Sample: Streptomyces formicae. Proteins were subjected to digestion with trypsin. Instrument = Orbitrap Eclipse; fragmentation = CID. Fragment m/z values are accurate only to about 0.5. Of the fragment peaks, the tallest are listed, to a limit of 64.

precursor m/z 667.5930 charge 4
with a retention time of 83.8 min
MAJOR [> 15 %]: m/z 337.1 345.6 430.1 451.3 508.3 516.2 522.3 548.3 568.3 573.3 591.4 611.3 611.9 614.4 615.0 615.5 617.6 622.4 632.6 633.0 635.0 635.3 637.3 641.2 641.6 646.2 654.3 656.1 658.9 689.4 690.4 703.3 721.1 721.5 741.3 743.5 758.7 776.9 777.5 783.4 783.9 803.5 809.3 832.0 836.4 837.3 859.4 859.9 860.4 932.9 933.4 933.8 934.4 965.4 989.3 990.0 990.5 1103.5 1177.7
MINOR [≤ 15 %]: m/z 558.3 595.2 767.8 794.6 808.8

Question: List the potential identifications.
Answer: [TMTpro]-GGATVLFTTHYLHEAEQFADR (99%)

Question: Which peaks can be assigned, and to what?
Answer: 508.3 = y4 | 836.4 = y7 +AEQ | 965.4 = y8 +E | 758.7 = y12^2 | 809.3 = y13^2 +T | 859.4 = y14^2 +T | 933.4 = y15^2 +F | 990.0 = y16^2 +L | 591.4 = b4 | 690.4 = b5 +V | 803.5 = b6 +L | 783.4 = b12^2 | 635.3 = b15^3 +HEA | 832.0 = b20^3 | 573.3 = y14^3 or b4-H2O

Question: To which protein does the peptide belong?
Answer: Putative ABC transporter ATP-binding protein (KY5_3245c, A0A291Q9V4), residues 183 to 203.

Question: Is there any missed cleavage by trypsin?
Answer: It has none.

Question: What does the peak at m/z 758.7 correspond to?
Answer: Ion y12^2 is the peak at m/z 758.7: the last 12 residues (HYLHEAEQFADR), charge 2+.

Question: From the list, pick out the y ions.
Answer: y4, y7, y8, y12, y13, y14, y15 and y16.